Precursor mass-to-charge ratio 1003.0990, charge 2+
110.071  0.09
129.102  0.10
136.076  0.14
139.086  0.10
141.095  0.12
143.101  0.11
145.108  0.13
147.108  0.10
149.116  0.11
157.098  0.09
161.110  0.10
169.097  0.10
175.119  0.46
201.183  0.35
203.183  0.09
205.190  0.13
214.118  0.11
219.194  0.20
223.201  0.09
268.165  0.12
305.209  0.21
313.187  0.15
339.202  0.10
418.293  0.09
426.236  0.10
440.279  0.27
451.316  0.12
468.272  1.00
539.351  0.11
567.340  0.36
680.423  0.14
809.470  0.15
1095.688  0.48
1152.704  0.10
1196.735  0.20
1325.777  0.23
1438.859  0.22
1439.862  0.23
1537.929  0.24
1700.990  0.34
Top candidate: [iTRAQ8plex]-YVLETPAVASILIGVR
ID confidence: probable, 90%
Other possibilities: n/a
Molecular formula: C86[13C]7H157N22[15N]O25 | Mass error: -4.6 ppm | Cleavages seen: 6 of 15
Ion assignments: 468.272 is b1, 1095.688 is y11, 175.119 is y1, 567.340 is b2, 440.279 is a1, 1537.929 is y15, 1439.862 is y14 13C, 1325.777 is y13, 1438.859 is y14, 1196.735 is y12, 809.470 is b4, 680.423 is b3, 136.076 is immonium Y, 268.165 is int. PAV, 539.351 is a2, 169.097 is int. PA, 426.236 is int. PAVAS, 129.102 is int. GV-CO, 339.202 is int. PAVA, 157.098 is int. GV

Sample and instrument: The sample is from Phaeodactylum tricornutum. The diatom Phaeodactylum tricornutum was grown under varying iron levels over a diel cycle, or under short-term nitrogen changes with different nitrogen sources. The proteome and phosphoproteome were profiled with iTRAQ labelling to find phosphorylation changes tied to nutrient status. Conditions of this sample: material: cells. The digestion used trypsin. Spectra from LTQ Orbitrap Velos.